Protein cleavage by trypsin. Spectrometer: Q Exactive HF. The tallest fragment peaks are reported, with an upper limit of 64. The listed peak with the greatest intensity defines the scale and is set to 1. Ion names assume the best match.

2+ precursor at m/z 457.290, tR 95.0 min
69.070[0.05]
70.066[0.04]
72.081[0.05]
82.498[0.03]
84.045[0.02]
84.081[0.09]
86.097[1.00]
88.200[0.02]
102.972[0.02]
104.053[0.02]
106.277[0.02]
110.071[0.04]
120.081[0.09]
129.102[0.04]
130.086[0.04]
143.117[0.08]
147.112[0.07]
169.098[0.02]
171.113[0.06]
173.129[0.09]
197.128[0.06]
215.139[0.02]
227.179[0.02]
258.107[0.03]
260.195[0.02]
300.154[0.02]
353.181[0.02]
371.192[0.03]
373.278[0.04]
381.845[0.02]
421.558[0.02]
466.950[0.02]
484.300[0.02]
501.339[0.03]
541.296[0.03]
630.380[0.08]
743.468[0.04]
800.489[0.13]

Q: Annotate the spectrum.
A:
ion	m/z
y1 +K	147.112
y2 +L	260.195
y3 +L	373.278
y4 +Q	501.339
y5 +E	630.380
y6 +I	743.468
y7 +G	800.489
b2 +IG	171.113
b5 +IEQ	541.296
y1-H2O	129.102
y1-NH3	130.086
a2	143.117
internal-EQ	258.107
internal-GIE	300.154
internal-IEQ-H2O	353.181
internal-IEQ	371.192
imm E-H2O	84.045
imm K-NH3	84.081
imm L/I	86.097

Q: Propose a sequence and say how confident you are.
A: IGIEQLLK
Chance of being right: 99%
Other contenders: none close

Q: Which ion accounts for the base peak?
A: The peak at m/z 86.097 belongs to imm L/I, i.e. the immonium ion of leucine or isoleucine.